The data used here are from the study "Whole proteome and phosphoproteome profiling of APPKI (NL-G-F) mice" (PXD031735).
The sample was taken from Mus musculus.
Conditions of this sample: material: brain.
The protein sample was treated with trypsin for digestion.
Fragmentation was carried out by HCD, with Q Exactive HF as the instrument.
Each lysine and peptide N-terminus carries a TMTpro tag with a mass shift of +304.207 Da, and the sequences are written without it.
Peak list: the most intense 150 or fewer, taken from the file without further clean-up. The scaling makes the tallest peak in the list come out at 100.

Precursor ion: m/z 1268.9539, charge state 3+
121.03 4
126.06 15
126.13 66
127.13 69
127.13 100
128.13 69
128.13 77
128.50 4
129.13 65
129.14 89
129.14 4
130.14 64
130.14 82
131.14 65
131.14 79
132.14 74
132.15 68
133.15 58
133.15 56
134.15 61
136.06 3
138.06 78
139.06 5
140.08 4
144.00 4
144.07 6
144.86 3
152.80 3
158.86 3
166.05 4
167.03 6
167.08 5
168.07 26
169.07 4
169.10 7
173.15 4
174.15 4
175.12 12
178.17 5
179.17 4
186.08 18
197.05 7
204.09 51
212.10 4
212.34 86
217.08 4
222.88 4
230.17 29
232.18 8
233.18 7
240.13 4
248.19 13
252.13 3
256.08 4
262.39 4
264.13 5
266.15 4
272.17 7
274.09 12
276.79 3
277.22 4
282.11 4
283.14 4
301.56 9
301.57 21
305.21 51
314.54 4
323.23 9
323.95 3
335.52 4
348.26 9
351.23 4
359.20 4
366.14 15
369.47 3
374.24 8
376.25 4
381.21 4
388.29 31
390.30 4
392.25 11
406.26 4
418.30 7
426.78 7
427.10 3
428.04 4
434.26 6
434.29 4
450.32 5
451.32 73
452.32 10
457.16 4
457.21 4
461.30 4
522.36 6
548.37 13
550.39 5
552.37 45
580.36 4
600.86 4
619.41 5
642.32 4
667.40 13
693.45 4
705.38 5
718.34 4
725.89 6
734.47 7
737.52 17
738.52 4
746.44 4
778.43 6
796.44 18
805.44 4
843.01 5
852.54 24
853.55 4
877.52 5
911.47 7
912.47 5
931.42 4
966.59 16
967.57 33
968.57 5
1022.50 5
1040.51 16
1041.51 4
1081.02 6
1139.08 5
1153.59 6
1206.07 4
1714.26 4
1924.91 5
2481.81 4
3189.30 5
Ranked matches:
#1 KN[Deamidated]DGVKES[Phospho]SESTNT[Phospho]TIEDEDTK | probable
Modified residues: deamidation on N2, phosphorylation on S8 and phosphorylation on T14 | Theoretical neutral mass: 3803.8385 Da | Matched intensity: 65% | Bonds covered: 11 of 21 | Source protein: Calcium/calmodulin-dependent protein kinase type II subunit alpha (Camk2a, P11798) | Taxon: Mus musculus | Residues the ladder does not order: G4-E7, S8-T15
Marked peaks: 126.13: tag reporter, 127.13: tag reporter, 127.13: tag reporter, 128.13: tag reporter, 128.13: tag reporter, 129.13: tag reporter, 129.14: tag reporter, 129.14: tag reporter, 130.14: tag reporter, 130.14: tag reporter, 131.14: tag reporter, 131.14: tag reporter, 132.14: tag reporter, 132.15: tag reporter, 133.15: tag reporter, 133.15: tag reporter, 134.15: tag reporter, 305.21: cleaved tag, 426.78: b2 2+, 434.29: y1-NH3, 451.32: y1, 452.32: y1 iso1, 552.37: y2, 667.40: y3, 737.52: b1, 738.52: b1 iso1, 778.43: y4-H2O, 796.44: y4, 843.01: b7 2+, 852.54: b2, 853.55: b2 iso1, 877.52: b8-H3PO4 2+, 911.47: y5, 912.47: y5 iso1, 967.57: b3, 968.57: b3 iso1, 1022.50: y6-H2O, 1040.51: y6, 1041.51: y6 iso1, 1153.59: y7